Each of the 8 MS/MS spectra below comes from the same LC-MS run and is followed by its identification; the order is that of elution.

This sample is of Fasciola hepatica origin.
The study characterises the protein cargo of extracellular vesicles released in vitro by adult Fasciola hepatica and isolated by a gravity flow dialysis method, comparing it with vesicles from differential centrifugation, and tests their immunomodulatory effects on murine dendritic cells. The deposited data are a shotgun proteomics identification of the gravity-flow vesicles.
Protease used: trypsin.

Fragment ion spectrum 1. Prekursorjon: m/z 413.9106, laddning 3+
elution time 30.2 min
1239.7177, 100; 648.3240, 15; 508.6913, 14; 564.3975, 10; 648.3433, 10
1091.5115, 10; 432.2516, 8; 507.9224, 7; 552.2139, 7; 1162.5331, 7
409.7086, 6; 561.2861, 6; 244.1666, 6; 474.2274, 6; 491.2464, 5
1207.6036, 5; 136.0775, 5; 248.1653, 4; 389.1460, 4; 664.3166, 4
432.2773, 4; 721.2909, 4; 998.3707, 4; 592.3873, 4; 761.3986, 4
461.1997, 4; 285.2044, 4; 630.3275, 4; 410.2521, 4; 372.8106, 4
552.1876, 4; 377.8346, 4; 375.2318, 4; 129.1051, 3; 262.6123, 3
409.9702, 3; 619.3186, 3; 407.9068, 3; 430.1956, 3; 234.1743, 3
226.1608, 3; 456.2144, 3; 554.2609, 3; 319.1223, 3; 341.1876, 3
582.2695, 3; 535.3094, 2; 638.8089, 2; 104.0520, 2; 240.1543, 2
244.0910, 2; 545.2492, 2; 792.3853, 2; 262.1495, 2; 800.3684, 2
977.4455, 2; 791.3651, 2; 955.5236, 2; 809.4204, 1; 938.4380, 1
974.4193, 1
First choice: RKPPLSEGLSR, fairly confident, 90%
Share of listed intensity explained: 15%
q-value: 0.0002
Protein match: Uncharacterized protein (D915_005989, A0A2H1C7M2)
Precursor neutral mass: 1238.710 Da
Residues the ladder does not order: R1-K2, S10-R11
Labelled peaks:
262.1495: y2
375.2318: y3
432.2516: y4
561.2861: y5
648.3240: y6
761.3986: y7
955.5236: y9
285.2044: b2
240.1543: b4^2
592.3873: b5
407.9068: precursor-H2O^3

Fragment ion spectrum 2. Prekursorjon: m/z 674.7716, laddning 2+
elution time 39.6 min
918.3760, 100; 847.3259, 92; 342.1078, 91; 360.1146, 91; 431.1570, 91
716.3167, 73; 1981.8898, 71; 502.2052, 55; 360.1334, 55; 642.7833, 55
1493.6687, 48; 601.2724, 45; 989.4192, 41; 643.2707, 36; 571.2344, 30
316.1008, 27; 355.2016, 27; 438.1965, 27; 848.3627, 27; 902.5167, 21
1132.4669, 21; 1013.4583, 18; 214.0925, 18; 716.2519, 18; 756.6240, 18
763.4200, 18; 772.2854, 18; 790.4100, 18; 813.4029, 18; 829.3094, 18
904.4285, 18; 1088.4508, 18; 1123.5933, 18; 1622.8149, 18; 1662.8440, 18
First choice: [Gln->pyro-Glu]-QTM[Oxidation]AAMDMDHAK, fairly confident, 90%
Share of listed intensity explained: 38%
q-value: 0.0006
Protein match: Merlin/moesin/ezrin/radixin (D915_005937, A0A4E0RBC1)
Precursor neutral mass: 1347.529 Da
Residues the ladder does not order: Q1-M3, M8-K12
Labelled peaks:
601.2724: y5
716.3167: y6
918.3760: y8
989.4192: y9
431.1570: b4
502.2052: b5
342.1078: b3-H2O
438.1965: b5-CH4SO

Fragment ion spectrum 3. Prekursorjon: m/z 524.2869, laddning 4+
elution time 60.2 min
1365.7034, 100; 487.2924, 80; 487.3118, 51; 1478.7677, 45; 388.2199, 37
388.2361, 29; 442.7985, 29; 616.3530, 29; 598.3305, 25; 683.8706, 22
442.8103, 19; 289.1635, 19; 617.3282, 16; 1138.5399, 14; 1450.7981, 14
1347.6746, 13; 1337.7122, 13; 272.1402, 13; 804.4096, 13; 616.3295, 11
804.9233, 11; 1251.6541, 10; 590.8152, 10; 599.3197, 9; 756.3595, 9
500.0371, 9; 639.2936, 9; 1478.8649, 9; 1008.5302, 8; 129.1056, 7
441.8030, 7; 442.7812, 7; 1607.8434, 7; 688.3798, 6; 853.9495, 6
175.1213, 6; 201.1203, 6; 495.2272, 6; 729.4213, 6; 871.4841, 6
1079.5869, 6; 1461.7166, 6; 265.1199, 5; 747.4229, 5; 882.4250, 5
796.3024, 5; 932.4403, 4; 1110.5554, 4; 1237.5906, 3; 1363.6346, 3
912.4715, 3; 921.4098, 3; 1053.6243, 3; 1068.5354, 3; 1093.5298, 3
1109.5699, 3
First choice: KVAADTTLAHATANIEVVNR, confident, 99%
Share of listed intensity explained: 60%
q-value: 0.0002
Protein match: Guanine nucleotide-binding protein subunit beta (D915_009733, A0A4E0R0V5)
Precursor neutral mass: 2093.118 Da
Residues the ladder does not order: K1-A3, A4-A9
Labelled peaks:
175.1213: y1
289.1635: y2
388.2361: y3
487.2924: y4
616.3530: y5
729.4213: y6
599.3197: y17^3
871.4841: b9
1008.5302: b10
1079.5869: b11
590.8152: b12^2
1251.6541: b13
1365.7034: b14
1478.7677: b15
1607.8434: b16
804.4096: b16^2
853.9495: b17^2
272.1402: y2-NH3
598.3305: y5-H2O
617.3282: b13-H2O^2
1347.6746: b14-H2O
1337.7122: a14
1450.7981: a15

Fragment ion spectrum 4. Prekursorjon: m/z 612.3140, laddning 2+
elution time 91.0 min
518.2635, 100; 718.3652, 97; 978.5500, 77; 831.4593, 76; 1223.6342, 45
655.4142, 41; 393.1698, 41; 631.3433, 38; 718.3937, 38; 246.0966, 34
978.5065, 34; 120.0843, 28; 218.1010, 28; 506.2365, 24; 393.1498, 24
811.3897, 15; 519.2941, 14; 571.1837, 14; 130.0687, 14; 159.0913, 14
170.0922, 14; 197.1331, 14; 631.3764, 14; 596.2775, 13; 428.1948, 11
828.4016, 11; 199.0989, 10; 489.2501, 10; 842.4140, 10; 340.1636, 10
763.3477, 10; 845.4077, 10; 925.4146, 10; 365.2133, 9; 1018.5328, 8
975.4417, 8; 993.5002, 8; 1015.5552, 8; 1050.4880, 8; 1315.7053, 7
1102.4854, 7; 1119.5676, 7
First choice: NMFLSLGANTR, confident, 99%
Share of listed intensity explained: 37%
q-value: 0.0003
Protein match: Glutamate-cysteine ligase (D915_007060, A0A4E0R5D3)
Precursor neutral mass: 1222.613 Da
Residues the ladder does not order: N1-M2, G7-R11
Labelled peaks:
518.2635: y5
631.3433: y6
718.3937: y7
831.4593: y8
978.5500: y9
393.1498: b3
506.2365: b4

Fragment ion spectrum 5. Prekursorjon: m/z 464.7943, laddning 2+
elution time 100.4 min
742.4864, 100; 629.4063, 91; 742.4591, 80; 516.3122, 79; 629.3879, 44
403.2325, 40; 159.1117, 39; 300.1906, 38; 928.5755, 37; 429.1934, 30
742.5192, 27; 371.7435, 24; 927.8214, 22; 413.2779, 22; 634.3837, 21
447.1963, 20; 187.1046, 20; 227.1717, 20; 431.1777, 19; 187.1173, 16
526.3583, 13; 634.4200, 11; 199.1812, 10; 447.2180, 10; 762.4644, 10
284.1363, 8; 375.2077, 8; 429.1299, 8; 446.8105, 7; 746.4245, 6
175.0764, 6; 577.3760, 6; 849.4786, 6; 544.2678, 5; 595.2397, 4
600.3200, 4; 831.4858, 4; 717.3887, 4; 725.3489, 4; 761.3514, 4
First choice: SVLLILDR, fairly confident, 95%
Share of listed intensity explained: 54%
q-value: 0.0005
Protein match: Syntaxin-binding protein 1 (D915_006772, A0A4E0R5N3)
Precursor neutral mass: 927.574 Da
Residues the ladder does not order: S1-V2, L6-R8
Labelled peaks:
403.2325: y3
516.3122: y4
629.4063: y5
742.4864: y6
371.7435: y6^2
187.1046: b2
300.1906: b3
413.2779: b4
526.3583: b5
159.1117: a2
928.5755: precursor

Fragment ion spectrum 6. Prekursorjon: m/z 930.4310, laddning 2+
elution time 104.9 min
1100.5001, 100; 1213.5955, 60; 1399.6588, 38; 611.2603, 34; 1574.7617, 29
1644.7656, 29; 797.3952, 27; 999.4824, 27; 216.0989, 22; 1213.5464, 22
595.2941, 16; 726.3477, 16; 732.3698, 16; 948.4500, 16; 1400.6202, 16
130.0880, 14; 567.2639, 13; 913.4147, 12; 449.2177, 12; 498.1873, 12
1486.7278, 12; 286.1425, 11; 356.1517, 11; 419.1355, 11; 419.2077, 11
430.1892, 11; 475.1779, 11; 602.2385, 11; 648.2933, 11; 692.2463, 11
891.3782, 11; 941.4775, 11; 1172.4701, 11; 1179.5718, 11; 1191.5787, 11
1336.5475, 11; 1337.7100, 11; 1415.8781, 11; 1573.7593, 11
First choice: SQASSWITSDAMADVYK, fairly confident, 90%
Share of listed intensity explained: 48%
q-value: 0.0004
Protein match: Enolase (ENO, Q27655)
Precursor neutral mass: 1858.847 Da
Residues the ladder does not order: S1-Q2, T8-S9, M12-K17
Labelled peaks:
726.3477: y6
797.3952: y7
1100.5001: y10
1213.5955: y11
1399.6588: y12
1573.7593: y14
1644.7656: y15
216.0989: b2
948.4500: b9
130.0880: y1-NH3
356.1517: b4-H2O
286.1425: internal-ADV

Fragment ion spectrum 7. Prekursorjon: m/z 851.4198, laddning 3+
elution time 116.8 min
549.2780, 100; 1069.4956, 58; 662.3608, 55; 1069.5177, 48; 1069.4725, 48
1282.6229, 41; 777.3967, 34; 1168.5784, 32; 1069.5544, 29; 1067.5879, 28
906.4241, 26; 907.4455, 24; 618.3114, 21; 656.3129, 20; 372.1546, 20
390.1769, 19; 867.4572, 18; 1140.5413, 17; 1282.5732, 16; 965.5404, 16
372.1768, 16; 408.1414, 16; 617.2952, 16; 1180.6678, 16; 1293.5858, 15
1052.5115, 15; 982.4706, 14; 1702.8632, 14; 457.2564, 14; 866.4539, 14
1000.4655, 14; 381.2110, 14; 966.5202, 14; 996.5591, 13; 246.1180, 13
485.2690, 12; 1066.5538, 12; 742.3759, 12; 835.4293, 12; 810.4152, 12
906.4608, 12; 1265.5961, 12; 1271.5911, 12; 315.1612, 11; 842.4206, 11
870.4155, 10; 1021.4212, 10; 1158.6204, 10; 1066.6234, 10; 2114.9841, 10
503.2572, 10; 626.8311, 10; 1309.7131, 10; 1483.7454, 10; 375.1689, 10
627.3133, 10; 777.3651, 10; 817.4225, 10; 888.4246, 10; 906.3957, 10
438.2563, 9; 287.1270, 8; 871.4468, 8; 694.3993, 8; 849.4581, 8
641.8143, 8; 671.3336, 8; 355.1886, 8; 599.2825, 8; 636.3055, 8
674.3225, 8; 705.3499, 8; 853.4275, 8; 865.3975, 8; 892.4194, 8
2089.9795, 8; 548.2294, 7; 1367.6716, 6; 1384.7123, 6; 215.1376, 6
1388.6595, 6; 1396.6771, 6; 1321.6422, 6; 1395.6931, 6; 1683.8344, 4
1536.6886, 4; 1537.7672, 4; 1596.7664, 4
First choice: EIM[Oxidation]INGPVEASINVYEDLPNYR, confident, 99%
Share of listed intensity explained: 43%
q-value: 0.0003
Protein match: Cathepsin B-like cysteine proteinase (D915_005958, A0A4E0S045)
Precursor neutral mass: 2551.238 Da
Residues the ladder does not order: E1-M3, P7-S11, P19-R22
Labelled peaks:
549.2780: y4
662.3608: y5
777.3967: y6
906.4241: y7
1069.4956: y8
1168.5784: y9
1282.6229: y10
641.8143: y10^2
1395.6931: y11
390.1769: b3
503.2572: b4
617.2952: b5
674.3225: b6
1483.7454: b14
888.4246: y7-H2O
1265.5961: y10-NH3
372.1546: b3-H2O
599.2825: b5-H2O
656.3129: b6-H2O
853.4275: b8-NH3
982.4706: b9-NH3
1052.5115: b10-H2O
1140.5413: b11-NH3
1367.6716: b13-NH3
215.1376: a2
375.1689: internal-M[Oxidation]IN
408.1414: internal-YED

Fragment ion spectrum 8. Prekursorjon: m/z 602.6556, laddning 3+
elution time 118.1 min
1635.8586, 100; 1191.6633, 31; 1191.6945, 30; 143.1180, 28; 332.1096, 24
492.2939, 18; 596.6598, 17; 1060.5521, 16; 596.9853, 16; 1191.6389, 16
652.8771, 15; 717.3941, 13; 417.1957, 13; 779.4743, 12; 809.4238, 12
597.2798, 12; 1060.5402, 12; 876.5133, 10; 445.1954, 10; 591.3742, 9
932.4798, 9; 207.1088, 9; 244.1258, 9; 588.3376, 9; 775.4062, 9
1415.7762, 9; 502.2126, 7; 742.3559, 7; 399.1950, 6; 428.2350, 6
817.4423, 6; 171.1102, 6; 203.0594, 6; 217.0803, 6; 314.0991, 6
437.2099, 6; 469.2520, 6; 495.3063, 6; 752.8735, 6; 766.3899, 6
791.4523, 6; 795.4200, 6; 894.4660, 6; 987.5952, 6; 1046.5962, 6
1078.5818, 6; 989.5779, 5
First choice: GLSDEIPSLDKYLDKL, fairly confident, 90%
Share of listed intensity explained: 56%
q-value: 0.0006
Protein match: Elongation FacTor (D915_007516, A0A2H1C1M1)
Precursor neutral mass: 1804.945 Da
Residues the ladder does not order: G1-L2, S3-D4, P7-D10, K11-L16
Labelled peaks:
779.4743: y6
1191.6633: y10
652.8771: y11^2
717.3941: y12^2
1635.8586: y14
171.1102: b2
502.2126: b5
989.5779: y8-H2O
1415.7762: y12-H2O
766.3899: y13-NH3^2
809.4238: y14-H2O^2
597.2798: b6-H2O
894.4660: b9-H2O
143.1180: a2
596.6598: precursor-H2O^3
596.9853: precursor-NH3^3
314.0991: internal-SDE-H2O
332.1096: internal-SDE
445.1954: internal-LSDE